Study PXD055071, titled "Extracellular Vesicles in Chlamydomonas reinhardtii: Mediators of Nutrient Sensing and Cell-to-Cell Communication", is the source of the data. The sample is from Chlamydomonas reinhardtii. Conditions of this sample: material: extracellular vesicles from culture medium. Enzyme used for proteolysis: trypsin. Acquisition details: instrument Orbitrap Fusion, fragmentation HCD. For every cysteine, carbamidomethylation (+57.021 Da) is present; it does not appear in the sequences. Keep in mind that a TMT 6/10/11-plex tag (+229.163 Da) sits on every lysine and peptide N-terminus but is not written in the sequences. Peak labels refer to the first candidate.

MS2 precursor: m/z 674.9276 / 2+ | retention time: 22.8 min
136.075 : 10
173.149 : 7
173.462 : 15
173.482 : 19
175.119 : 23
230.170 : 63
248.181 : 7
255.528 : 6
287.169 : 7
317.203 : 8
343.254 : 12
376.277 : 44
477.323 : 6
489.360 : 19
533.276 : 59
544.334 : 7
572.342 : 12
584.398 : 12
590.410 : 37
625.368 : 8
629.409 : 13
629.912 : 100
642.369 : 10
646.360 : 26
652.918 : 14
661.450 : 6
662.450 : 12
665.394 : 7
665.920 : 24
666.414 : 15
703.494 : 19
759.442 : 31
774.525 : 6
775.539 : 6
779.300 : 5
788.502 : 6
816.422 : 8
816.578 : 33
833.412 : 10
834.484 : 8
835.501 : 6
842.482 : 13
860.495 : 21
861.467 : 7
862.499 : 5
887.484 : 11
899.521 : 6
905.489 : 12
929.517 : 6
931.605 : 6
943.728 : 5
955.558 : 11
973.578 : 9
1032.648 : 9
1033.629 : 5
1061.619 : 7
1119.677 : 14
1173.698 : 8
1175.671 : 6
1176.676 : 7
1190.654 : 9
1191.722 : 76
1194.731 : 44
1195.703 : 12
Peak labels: 230.17 whole tag, 317.20 b1+, 376.28 y1+, 489.36 y2+, 533.28 b3+, 590.41 y3+, 646.36 b4+, 665.92 parent-H2O++, 666.41 parent-NH3++, 703.49 y4+, 759.44 b5+, 816.58 y5+, 842.48 b6-H2O+, 860.50 b6+, 931.61 y6+, 955.56 b7-H2O+, 973.58 b7+, 1032.65 y7+
Possible sequences:
* STN(+0.98)IITIK (99%)
Precursor error: +2.0 ppm; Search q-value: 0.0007; Species: Chlamydomonas reinhardtii; Observed mass: 1347.841 Da; Residues the ladder does not order: none